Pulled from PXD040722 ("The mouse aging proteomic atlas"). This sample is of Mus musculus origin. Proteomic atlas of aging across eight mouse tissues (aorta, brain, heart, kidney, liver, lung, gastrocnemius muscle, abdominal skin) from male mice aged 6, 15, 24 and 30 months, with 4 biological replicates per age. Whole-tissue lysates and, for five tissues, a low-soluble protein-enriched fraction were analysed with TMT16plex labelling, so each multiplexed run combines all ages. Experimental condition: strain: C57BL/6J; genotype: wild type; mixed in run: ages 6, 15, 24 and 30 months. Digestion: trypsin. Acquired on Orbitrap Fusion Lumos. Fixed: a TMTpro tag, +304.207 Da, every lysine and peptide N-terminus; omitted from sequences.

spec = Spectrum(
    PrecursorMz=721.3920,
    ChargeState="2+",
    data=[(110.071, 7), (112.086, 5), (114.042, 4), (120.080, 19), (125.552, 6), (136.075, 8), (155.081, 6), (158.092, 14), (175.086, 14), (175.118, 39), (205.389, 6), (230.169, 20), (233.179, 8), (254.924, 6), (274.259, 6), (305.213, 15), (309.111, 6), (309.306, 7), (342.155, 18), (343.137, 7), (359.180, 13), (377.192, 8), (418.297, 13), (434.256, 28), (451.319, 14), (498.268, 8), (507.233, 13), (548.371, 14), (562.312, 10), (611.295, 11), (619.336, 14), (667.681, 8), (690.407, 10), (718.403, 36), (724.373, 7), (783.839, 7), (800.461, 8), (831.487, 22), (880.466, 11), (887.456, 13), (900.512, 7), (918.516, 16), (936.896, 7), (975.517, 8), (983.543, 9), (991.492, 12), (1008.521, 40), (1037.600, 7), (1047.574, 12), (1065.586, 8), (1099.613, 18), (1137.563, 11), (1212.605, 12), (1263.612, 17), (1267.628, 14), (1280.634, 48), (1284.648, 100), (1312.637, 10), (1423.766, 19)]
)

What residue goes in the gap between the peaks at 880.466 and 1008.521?
The step is 128.055; glutamine (Q) has residue mass 128.059 and matches it.

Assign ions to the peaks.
[(175.118, "y(1)"), (377.192, "y(2)"), (611.295, "y(4)"), (724.373, "y(5)"), (880.466, "y(7)"), (1008.521, "y(8)"), (434.256, "b(1)"), (562.312, "b(2)"), (619.336, "b(3)"), (718.403, "b(4)"), (831.487, "b(5)"), (918.516, "b(6)"), (1065.586, "b(7)"), (158.092, "y(1)-NH3"), (359.180, "y(2)-H2O"), (507.233, "y(3)-NH3"), (991.492, "y(8)-NH3"), (900.512, "b(6)-H2O"), (1047.574, "b(7)-H2O"), (690.407, "a(4)"), (112.086, "imm. R-NH3"), (120.080, "imm. F"), (305.213, "intact tag")]

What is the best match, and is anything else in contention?
#1 EQGVLSFW[Oxidation]R, 90%

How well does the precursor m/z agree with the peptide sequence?
m/z calculated: 721.3916. Resulting error: +0.6 ppm.

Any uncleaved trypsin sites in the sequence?
Missed cleavages: none.

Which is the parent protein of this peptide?
ADP/ATP translocase 2 (Slc25a5, P51881), residues 64 to 72.